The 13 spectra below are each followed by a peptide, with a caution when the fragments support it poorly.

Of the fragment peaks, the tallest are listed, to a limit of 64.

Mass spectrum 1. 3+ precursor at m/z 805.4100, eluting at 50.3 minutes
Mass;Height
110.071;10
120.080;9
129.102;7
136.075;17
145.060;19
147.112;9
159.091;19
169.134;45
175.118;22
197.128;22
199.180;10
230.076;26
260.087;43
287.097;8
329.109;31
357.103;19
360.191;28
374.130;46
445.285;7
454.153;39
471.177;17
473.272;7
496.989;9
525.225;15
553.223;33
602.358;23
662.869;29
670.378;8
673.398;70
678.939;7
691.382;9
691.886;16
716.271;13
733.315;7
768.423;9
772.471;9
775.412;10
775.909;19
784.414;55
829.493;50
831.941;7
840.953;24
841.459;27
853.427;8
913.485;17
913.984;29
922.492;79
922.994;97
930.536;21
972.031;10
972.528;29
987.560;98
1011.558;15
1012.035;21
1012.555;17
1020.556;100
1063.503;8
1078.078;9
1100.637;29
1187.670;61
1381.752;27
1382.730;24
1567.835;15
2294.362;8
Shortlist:
- SGDNPVYIWGHSLGTGVATNLVR selected as M+1 [good]
Modified residues: none | Explained intensity: 87% | Organism: Homo sapiens | Observed mass: 2413.208 Da (M+1 peak)
Fragment assignments: 110.071 H immonium | 136.075 Y immonium | 145.060 b(2) | 159.091 W immonium | 169.134 int. PV-28 | 175.118 y(1) | 197.128 int. PV | 230.076 int. DN | 260.087 b(3) | 287.097 int. GDN | 357.103 b(4)-17 | 360.191 int. PVY | 374.130 b(4) | 454.153 b(5)-17 | 471.177 b(5) | 473.272 int. PVYI | 553.223 b(6)-17 | 602.358 y(5) | 662.869 y(13)^2 | 673.398 y(6) | 691.382 y(14)^2 | 691.886 y(14)^2+i | 733.315 b(7) | 772.471 y(7) | 775.412 y(15)-18^2 | 775.909 y(15)-17^2 | 784.414 y(15)^2 | 829.493 y(8) | 840.953 y(16)^2 | 841.459 y(16)^2+i | 913.485 y(17)-18^2 | 913.984 y(17)-17^2 | 922.492 y(17)^2 | 922.994 y(17)^2+i | 930.536 y(9) | 972.031 y(18)^2 | 972.528 y(18)^2+i | 987.560 y(10) | 1011.558 y(19)-18^2 | 1012.035 y(19)-17^2 | 1020.556 y(19)^2 | 1100.637 y(11) | 1187.670 y(12) | 1381.752 y(14) | 1567.835 y(15)

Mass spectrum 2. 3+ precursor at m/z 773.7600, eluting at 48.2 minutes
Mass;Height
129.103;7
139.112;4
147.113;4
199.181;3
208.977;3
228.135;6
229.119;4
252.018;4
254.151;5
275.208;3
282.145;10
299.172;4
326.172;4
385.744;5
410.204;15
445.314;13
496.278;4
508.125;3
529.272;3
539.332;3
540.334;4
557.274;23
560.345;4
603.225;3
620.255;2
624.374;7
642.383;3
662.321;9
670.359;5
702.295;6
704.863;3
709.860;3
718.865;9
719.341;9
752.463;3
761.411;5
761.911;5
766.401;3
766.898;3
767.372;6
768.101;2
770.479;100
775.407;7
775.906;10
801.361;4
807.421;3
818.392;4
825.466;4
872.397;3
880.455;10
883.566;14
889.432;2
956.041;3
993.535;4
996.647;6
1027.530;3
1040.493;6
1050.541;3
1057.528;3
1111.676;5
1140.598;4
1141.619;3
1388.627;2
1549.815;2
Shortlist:
- [-17.0265]-QAVQFIHKDSADLLPLDGLKK [good]
Modified residues: cyclisation to pyroglutamate on the N-terminus | Explained intensity: 71% | Organism: Homo sapiens | Observed mass: 2318.258 Da
Fragment assignments: 129.103 y(1)-18 | 147.113 y(1) | 228.135 int. VQ | 229.119 int. DL | 254.151 a(3) | 275.208 y(2) | 282.145 b(3) | 299.172 int. AVQ | 326.172 int. PLD | 385.744 y(7)^2 | 410.204 b(4) | 445.314 y(4) | 496.278 int. PLDGL | 557.274 b(5) | 560.345 y(5) | 624.374 int. PLDGLK | 662.321 b(12)^2 | 670.359 b(6) | 709.860 b(13)-18^2 | 718.865 b(13)^2 | 752.463 y(7)-18 | 766.401 b(14)-18^2 | 766.898 b(14)-17^2 | 770.479 y(7) | 775.407 b(14)^2 | 775.906 b(14)^2+i | 807.421 b(7) | 825.466 y(15)^2 | 883.566 y(8) | 996.647 y(9) | 1050.541 b(9) | 1111.676 y(10) | 1549.815 b(14)

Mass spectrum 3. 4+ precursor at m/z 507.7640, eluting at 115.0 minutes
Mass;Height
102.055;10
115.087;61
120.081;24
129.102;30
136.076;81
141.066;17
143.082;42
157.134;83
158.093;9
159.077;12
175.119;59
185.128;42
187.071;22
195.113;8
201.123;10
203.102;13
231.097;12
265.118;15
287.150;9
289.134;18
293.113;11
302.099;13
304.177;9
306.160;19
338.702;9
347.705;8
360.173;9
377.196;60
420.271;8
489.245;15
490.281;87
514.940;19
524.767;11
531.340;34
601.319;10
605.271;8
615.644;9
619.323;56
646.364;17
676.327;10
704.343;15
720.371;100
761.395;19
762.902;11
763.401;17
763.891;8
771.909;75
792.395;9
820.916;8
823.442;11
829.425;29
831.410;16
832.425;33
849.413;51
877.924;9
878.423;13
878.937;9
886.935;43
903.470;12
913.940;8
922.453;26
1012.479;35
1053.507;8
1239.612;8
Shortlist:
- LAADDFRVKYETELAMR [firm]
Modified residues: none | Explained intensity: 81% | Organism: Homo sapiens | Observed mass: 2027.027 Da
Fragment assignments: 102.055 E immonium | 115.087 int. AA-28 | 120.081 F immonium | 136.076 Y immonium | 143.082 int. AA | 157.134 a(2) | 158.093 y(1)-17 | 159.077 int. AD-28 | 175.119 y(1) | 185.128 b(2) | 187.071 int. AD | 203.102 int. ET-28 | 231.097 int. ET | 265.118 int. YE-28 | 289.134 y(2)-17 | 293.113 int. YE | 302.099 int. ADD | 304.177 int. FR | 306.160 y(2) | 360.173 y(3)-17 | 377.196 y(3) | 490.281 y(4) | 514.940 y(12)^3 | 531.340 int. FRVK | 601.319 y(5)-18 | 619.323 y(5) | 720.371 y(6) | 762.902 y(12)-18^2 | 763.401 y(12)-17^2 | 771.909 y(12)^2 | 820.916 y(13)-17^2 | 829.425 y(13)^2 | 831.410 y(7)-18 | 849.413 y(7) | 877.924 y(14)-18^2 | 878.423 y(14)-17^2 | 886.935 y(14)^2 | 913.940 y(15)-17^2 | 922.453 y(15)^2 | 1012.479 y(8)

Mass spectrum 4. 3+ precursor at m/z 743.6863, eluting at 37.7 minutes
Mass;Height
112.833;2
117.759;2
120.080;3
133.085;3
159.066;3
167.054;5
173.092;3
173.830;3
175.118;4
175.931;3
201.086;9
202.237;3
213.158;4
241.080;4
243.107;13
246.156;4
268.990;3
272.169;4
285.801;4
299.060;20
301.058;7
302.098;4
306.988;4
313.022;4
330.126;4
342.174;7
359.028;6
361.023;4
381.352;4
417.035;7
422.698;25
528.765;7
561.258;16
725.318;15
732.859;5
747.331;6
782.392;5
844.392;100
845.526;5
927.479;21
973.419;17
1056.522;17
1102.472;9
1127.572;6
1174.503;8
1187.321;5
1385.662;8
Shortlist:
- IVSREAEAAEAEEPWGEEAR [firm]
Modified residues: none | Explained intensity: 62% | Organism: Homo sapiens | Observed mass: 2228.037 Da
Fragment assignments: 173.092 int. EA-28 | 175.118 y(1) | 201.086 int. EA | 213.158 b(2) | 246.156 y(2) | 330.126 int. EAE | 422.698 y(7)^2 | 528.765 b(10)^2 | 561.258 y(5) | 732.859 b(14)-18^2 | 747.331 y(6) | 844.392 y(7) | 927.479 b(9) | 973.419 y(8) | 1056.522 b(10) | 1102.472 y(9) | 1127.572 b(11) | 1385.662 b(13)

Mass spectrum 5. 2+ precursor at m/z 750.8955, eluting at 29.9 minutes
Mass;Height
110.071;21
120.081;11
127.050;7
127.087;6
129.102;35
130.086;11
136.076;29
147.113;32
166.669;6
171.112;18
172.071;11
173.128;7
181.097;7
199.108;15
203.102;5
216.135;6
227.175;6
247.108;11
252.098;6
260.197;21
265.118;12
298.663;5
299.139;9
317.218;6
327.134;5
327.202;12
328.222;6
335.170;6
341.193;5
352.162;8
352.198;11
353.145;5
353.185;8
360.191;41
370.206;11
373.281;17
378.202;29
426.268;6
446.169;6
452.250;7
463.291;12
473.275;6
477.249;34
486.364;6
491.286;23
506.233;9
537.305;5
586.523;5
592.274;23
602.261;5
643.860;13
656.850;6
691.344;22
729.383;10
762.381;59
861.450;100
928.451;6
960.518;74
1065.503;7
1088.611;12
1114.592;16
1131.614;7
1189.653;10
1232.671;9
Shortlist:
- [+43.0058]-GNPTKVVAVDC[+57.0215]GIK [good]
- GNPTK[+43.0058]VVAVDC[+57.0215]GIK [speculative]
Modified residues: carbamylation on the N-terminus and carbamidomethylation on C11 | Explained intensity: 55% | Organism: Homo sapiens | Observed mass: 1499.776 Da
Fragment assignments, assuming the first: 129.102 y(1)-18 | 130.086 y(1)-17 | 147.113 y(1) | 171.112 int. VA | 181.097 int. PT-18 | 199.108 int. PT | 260.197 y(2) | 317.218 y(3) | 327.202 int. PTK | 370.206 b(7)^2 | 426.268 int. PTKV | 446.169 int. AVDC[+57.0215] | 477.249 y(4) | 592.274 y(5) | 643.860 y(12)^2 | 691.344 y(6) | 762.381 y(7) | 861.450 y(8) | 960.518 y(9) | 1088.611 y(10) | 1189.653 y(11)

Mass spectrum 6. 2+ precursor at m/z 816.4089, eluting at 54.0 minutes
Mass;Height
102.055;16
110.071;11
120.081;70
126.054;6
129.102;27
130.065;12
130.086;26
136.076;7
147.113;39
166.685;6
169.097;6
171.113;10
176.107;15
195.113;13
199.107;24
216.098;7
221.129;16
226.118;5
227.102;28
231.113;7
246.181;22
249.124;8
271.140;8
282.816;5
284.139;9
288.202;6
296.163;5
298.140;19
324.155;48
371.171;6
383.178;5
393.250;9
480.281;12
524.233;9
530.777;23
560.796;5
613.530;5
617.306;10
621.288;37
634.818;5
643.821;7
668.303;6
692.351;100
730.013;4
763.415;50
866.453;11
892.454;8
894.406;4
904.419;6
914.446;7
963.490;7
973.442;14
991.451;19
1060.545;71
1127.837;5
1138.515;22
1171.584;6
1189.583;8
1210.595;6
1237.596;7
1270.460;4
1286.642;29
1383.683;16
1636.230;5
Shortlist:
- FTPPQ[+0.9840]PAEPWSFVK [firm]
Modified residues: deamidation on Q5 | Explained intensity: 79% | Organism: Homo sapiens | Observed mass: 1630.803 Da
Fragment assignments: 102.055 E immonium | 120.081 F immonium | 129.102 y(1)-18 | 130.086 y(1)-17 | 147.113 y(1) | 169.097 int. PA | 171.113 int. TP-28 | 195.113 int. PP | 199.107 int. TP | 221.129 a(2) | 227.102 int. PQ[+0.9840] | 231.113 b(2)-18 | 246.181 y(2) | 249.124 b(2) | 284.139 int. PW | 296.163 int. TPP | 298.140 int. Q[+0.9840]PA | 324.155 int. PPQ[+0.9840] | 371.171 int. PWS | 393.250 y(3) | 480.281 y(4) | 524.233 int. PQ[+0.9840]PAE | 530.777 y(9)^2 | 617.306 int. PWSFV | 621.288 int. PPQ[+0.9840]PAE | 634.818 y(11)-18^2 | 643.821 y(11)^2 | 668.303 int. PAEPWS | 692.351 y(12)^2 | 763.415 y(6) | 892.454 y(7) | 963.490 y(8) | 1060.545 y(9) | 1171.584 y(10)-18 | 1189.583 y(10) | 1286.642 y(11) | 1383.683 y(12)

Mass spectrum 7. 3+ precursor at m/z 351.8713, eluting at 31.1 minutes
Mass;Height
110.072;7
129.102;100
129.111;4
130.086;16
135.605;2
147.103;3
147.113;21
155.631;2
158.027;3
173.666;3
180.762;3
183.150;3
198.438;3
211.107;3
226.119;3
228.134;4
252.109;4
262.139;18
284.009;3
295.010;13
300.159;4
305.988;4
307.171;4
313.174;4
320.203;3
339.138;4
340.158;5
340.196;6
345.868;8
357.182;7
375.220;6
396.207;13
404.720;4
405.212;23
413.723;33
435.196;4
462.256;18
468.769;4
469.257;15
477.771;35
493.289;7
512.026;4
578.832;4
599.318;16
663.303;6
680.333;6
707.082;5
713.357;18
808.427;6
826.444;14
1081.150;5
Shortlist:
- VKLNHSLDK [firm]
Modified residues: none | Explained intensity: 77% | Organism: Homo sapiens | Observed mass: 1052.592 Da
Fragment assignments: 110.072 H immonium | 129.102 y(1)-18 | 130.086 y(1)-17 | 147.113 y(1) | 228.134 int. LN | 252.109 int. NH | 262.139 y(2) | 300.159 y(5)^2 | 339.138 int. NHS | 340.196 b(6)^2 | 345.868 parent-18^3 | 357.182 y(6)^2 | 375.220 y(3) | 404.720 y(7)-18^2 | 405.212 y(7)-17^2 | 413.723 y(7)^2 | 462.256 y(4) | 468.769 y(8)-18^2 | 469.257 y(8)-17^2 | 477.771 y(8)^2 | 493.289 int. KLNH | 599.318 y(5) | 713.357 y(6) | 808.427 y(7)-18 | 826.444 y(7)

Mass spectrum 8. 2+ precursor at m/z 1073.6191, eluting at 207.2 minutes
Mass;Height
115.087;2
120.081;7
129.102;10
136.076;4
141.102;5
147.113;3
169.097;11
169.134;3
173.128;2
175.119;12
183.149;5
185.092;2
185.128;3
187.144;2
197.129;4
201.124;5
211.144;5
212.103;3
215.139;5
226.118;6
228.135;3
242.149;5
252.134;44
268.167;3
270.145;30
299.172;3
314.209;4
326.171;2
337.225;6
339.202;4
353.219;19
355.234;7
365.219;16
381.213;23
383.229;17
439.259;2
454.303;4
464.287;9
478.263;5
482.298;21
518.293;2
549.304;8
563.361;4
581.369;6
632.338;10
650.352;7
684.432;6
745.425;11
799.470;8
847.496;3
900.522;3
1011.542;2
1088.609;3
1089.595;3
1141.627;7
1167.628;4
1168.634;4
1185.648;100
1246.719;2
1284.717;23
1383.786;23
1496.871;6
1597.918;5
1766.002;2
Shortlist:
- [-17.0265]-QLGVPATIVVPSTTPALTIER [firm]
Modified residues: cyclisation to pyroglutamate on the N-terminus | Explained intensity: 75% | Organism: Homo sapiens | Observed mass: 2145.224 Da
Fragment assignments: 141.102 int. PA-28 | 169.097 int. PA | 175.119 y(1) | 185.092 int. PS | 185.128 int. AL | 187.144 int. TI-28 | 197.129 a(2) | 215.139 int. TI | 252.134 int. PAT-18 | 268.167 int. VPA | 270.145 int. PAT | 314.209 int. TIV | 353.219 a(4) | 381.213 b(4) | 383.229 int. PATI | 478.263 b(5) | 482.298 int. PATIV | 518.293 y(4) | 549.304 b(6) | 581.369 int. PATIVV | 632.338 b(7)-18 | 650.352 b(7) | 745.425 b(8)-18 | 799.470 y(7) | 900.522 y(8) | 1167.628 y(11)-18 | 1168.634 y(11)-18+i | 1185.648 y(11) | 1284.717 y(12) | 1383.786 y(13) | 1496.871 y(14) | 1597.918 y(15) | 1766.002 y(17)

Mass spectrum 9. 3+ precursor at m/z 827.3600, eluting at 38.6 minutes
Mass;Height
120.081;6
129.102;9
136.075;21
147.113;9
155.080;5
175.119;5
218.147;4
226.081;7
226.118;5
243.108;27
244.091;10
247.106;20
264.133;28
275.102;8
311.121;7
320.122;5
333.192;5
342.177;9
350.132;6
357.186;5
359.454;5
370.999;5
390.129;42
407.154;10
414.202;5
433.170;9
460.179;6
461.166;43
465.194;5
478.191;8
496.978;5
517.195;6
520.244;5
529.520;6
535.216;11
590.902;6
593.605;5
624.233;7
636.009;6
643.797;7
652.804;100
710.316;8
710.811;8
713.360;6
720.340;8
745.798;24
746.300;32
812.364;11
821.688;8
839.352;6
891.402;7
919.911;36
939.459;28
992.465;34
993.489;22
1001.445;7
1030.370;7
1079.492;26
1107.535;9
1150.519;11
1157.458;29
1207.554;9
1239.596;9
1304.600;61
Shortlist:
- QYDAYGSAGFDPGASGSQHSYWK selected as M+1 [good]
Modified residues: none | Explained intensity: 64% | Organism: Homo sapiens | Observed mass: 2479.058 Da (M+1 peak)
Fragment assignments: 120.081 F immonium | 129.102 y(1)-18 | 136.075 Y immonium | 147.113 y(1) | 155.080 int. PG | 226.118 int. PGA | 264.133 a(2) | 275.102 b(2)-17 | 320.122 int. GFD | 333.192 y(2) | 350.132 int. YDA | 390.129 b(3)-17 | 407.154 b(3) | 460.179 b(4)-18 | 461.166 b(4)-17 | 478.191 b(4) | 624.233 b(5)-17 | 643.797 y(12)-18^2 | 652.804 y(12)^2 | 710.316 y(13)^2 | 720.340 y(5) | 812.364 y(15)^2 | 839.352 y(16)-17^2 | 891.402 y(17)^2 | 919.911 y(18)^2 | 992.465 y(8) | 1001.445 y(19)^2 | 1079.492 y(9) | 1150.519 y(10) | 1157.458 b(11)-18 | 1207.554 y(11) | 1304.600 y(12)

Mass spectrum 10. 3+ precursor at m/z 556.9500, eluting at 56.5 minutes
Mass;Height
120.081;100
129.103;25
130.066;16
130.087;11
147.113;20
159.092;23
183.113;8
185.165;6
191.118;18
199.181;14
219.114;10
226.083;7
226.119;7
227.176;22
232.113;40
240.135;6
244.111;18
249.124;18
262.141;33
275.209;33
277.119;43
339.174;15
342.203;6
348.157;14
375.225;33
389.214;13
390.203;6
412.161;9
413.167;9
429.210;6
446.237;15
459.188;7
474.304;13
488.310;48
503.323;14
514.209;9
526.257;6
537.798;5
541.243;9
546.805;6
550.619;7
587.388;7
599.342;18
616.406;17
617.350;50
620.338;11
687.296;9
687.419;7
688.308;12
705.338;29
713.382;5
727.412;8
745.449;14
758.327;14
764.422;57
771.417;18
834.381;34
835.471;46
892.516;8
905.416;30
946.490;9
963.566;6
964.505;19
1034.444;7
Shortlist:
- KQN[+0.9840]WFEAFEILDK [tentative]
- KQ[+0.9840]NWFEAFEILDK [tentative]
Organism: Homo sapiens | Observed mass: 1667.828 Da
Fragment assignments, assuming the first: 120.081 F immonium | 129.103 y(1)-18 | 130.087 y(1)-17 | 147.113 y(1) | 159.092 W immonium | 191.118 int. AF-28 | 199.181 int. IL-28 | 219.114 int. AF | 227.176 int. IL | 240.135 b(2)-17 | 249.124 int. FE-28 | 262.141 y(2) | 277.119 int. FE | 342.203 int. ILD | 348.157 int. FEA | 375.225 y(3) | 390.203 int. FEI | 488.310 y(4) | 541.243 b(4)-17 | 599.342 y(5)-18 | 617.350 y(5) | 688.308 b(5)-17 | 705.338 b(5) | 764.422 y(6) | 834.381 b(6) | 905.416 b(7) | 946.490 y(8)-18 | 964.505 y(8)

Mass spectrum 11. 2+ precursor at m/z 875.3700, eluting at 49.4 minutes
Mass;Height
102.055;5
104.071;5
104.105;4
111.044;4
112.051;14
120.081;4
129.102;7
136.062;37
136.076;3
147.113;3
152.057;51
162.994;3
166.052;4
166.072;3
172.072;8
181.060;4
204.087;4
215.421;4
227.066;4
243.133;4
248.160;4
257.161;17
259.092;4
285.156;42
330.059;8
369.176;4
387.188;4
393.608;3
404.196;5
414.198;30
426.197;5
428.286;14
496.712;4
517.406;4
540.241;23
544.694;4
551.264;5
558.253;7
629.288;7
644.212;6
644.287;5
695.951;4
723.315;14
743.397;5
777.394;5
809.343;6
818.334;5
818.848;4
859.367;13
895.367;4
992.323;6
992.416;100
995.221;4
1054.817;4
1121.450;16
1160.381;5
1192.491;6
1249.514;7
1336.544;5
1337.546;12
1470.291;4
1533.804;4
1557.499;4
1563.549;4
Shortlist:
- [+43.0058]-AGLESGAEPGDGDSDTTK [firm]
Modified residues: carbamylation on the N-terminus | Explained intensity: 53% | Organism: Homo sapiens | Observed mass: 1748.725 Da
Fragment assignments: 102.055 E immonium | 129.102 y(1)-18 | 147.113 y(1) | 172.072 b(2) | 243.133 int. LE | 248.160 y(2) | 257.161 a(3) | 285.156 b(3) | 387.188 int. GLES | 414.198 b(4) | 496.712 y(10)^2 | 540.241 b(6)-18 | 551.264 y(5) | 558.253 b(6) | 629.288 b(7) | 723.315 y(7) | 809.343 y(17)-18^2 | 895.367 y(9) | 992.416 y(10) | 1121.450 y(11) | 1192.491 y(12) | 1249.514 y(13) | 1336.544 y(14)

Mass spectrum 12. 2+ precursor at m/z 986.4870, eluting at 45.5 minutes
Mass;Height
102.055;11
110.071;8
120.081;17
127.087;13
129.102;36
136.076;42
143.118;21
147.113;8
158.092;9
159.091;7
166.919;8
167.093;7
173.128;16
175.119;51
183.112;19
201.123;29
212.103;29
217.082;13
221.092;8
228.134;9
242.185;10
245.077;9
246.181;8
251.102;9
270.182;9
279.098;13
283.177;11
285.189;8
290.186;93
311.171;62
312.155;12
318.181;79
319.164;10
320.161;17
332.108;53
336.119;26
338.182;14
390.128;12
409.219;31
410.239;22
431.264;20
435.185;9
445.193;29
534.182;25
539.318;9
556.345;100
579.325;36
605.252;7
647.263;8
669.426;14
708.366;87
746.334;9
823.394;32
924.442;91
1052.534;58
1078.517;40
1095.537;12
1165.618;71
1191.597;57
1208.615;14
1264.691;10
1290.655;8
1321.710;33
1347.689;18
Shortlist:
- LSEDYGVLK[+43.0058]TDEGIAYR [firm]
Modified residues: carbamylation on K9 | Explained intensity: 47% | Organism: Homo sapiens | Observed mass: 1970.959 Da
Fragment assignments: 102.055 E immonium | 136.076 Y immonium | 158.092 y(1)-17 | 173.128 a(2) | 175.119 y(1) | 183.112 b(2)-18 | 201.123 b(2) | 270.182 int. GVL | 312.155 b(3)-18 | 320.161 int. YGV | 332.108 int. SED | 336.119 int. DYG | 338.182 y(2) | 409.219 y(3) | 435.185 int. DYGV | 445.193 b(4) | 579.325 y(5) | 647.263 b(6)-18 | 708.366 y(6) | 746.334 b(7)-18 | 823.394 y(7) | 924.442 y(8) | 1078.517 y(9)-17 | 1095.537 y(9) | 1191.597 y(10)-17 | 1208.615 y(10) | 1290.655 y(11)-17 | 1347.689 y(12)-17

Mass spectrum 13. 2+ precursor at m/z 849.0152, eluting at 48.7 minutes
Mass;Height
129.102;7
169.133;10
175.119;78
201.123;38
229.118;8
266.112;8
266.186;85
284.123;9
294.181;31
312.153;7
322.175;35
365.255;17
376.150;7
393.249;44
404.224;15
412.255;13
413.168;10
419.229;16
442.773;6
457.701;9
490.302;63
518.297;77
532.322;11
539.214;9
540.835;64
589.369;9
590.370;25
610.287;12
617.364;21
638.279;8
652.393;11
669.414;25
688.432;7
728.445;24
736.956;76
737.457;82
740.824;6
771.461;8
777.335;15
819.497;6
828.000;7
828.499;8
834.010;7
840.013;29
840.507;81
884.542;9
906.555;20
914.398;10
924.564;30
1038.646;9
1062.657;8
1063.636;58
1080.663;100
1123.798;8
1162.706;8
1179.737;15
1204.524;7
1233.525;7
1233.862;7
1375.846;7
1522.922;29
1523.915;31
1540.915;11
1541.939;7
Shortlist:
- [-17.0265]-QLPPVVPVSKPGALRR [firm]
Modified residues: cyclisation to pyroglutamate on the N-terminus | Explained intensity: 72% | Organism: Homo sapiens | Observed mass: 1696.016 Da
Fragment assignments: 175.119 y(1) | 294.181 a(3) | 322.175 b(3) | 393.249 int. PPVV | 412.255 int. PVSK | 419.229 b(4) | 442.773 y(8)^2 | 490.302 a(5) | 518.297 b(5) | 532.322 y(10)-17^2 | 540.835 y(10)^2 | 589.369 a(6) | 590.370 y(11)^2 | 617.364 b(6) | 652.393 y(6)-17 | 669.414 y(6) | 688.432 y(13)^2 | 728.445 y(14)-17^2 | 736.956 y(14)^2 | 737.457 y(14)^2+i | 840.013 parent-18^2 | 840.507 parent-17^2 | 884.542 y(8) | 1062.657 y(10)-18 | 1063.636 y(10)-17 | 1080.663 y(10) | 1162.706 y(11)-17 | 1179.737 y(11) | 1375.846 y(13) | 1522.922 b(15) | 1523.915 b(15)+i

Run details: Sample from Homo sapiens. Proteolytic enzyme: trypsin. MS2 fragmentation method: HCD.